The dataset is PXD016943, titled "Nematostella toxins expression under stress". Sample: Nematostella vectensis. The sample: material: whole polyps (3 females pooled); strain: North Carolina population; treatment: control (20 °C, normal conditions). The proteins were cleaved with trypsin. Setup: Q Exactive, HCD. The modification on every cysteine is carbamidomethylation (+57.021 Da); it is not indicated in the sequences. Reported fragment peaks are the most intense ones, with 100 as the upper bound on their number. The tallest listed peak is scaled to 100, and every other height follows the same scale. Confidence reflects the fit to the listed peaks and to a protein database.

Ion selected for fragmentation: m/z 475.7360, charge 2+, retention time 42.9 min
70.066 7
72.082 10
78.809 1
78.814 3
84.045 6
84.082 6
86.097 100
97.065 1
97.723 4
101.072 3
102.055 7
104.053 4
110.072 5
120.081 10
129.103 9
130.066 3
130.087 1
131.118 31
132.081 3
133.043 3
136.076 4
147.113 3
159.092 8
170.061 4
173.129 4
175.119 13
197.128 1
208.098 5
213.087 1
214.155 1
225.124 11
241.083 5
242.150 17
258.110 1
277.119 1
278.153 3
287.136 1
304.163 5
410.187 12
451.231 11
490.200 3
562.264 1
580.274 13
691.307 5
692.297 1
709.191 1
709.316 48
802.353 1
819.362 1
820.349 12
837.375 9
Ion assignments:
- 86.097: imm. L/I
- 709.316: y5
- 242.150: b2
- 175.119: y1
- 580.274: y4
- 820.349: y6-NH3
- 410.187: y6-H2O(2+)
- 451.231: y3
- 225.124: b2-NH3
- 120.081: imm. F
- 837.375: y6
- 102.055: imm. E
- 84.045: imm. E-H2O
- 691.307: y5-H2O
- 304.163: y2
- 101.072: imm. Q
- 562.264: y4-H2O
- 819.362: y6-H2O
- 214.155: a2
- 277.119: internal EF
- 287.136: y2-NH3
- 258.110: internal QE
Interpretation: LQEEFER, firm, 99%
Modified residues: none
Molecular formula: C41H63N11O15
Calculated mass: 949.4505 Da
Error: +7.3 ppm
Share of listed intensity explained: 68%
Backbone bonds with an ion: 6 of 6
Neutral mass: 949.457 Da
Residues whose order the peaks leave open: none